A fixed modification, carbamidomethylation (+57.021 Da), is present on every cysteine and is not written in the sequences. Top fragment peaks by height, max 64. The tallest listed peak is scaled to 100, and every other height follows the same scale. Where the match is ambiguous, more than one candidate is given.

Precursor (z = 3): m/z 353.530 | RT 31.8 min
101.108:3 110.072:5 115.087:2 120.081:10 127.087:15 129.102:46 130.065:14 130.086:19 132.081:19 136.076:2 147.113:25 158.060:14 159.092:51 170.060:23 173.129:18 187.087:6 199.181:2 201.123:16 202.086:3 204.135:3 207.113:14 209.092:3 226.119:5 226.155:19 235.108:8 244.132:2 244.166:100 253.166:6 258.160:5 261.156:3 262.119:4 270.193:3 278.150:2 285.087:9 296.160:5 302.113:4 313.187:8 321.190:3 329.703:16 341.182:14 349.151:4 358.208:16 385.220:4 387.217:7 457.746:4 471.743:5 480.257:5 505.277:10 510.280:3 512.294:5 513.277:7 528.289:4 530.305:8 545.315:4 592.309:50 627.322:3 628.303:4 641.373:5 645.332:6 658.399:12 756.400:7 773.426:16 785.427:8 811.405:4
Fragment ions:
mz,ion
101.108,K immonium
129.102,y1-H2O
130.086,y1-NH3
147.113,y1
159.092,W immonium
244.132,y2-NH3
258.160,a2
261.156,y2
321.190,y5-NH3 2+
329.703,y5 2+
385.220,internal DLR
387.217,y6 2+
471.743,y7-NH3 2+
480.257,y7 2+
512.294,internal LRQN
513.277,internal DLRQ
528.289,y4-NH3
545.315,y4
641.373,y5-NH3
658.399,y5
756.400,y6-NH3
773.426,y6
Peptide candidates:
1) VWDLRQNK (secure)
Mods: none
Chemical formula: C47H75N15O13
Backbone bonds with an ion: 6 of 7
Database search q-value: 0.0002
Protein: U5 small nuclear ribonucleoprotein 40 kDa protein (Snrnp40, Q6PE01)
Position in protein: 220-227
Taxon: Mus musculus
Stretches of unproven order: R5-Q6

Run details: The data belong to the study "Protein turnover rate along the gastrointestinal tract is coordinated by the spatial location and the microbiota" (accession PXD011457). The sample was sourced from Mus musculus. Sample details: fraction: SAX fraction pH 11. The proteins had been digested by trypsin. Fragmentation by HCD.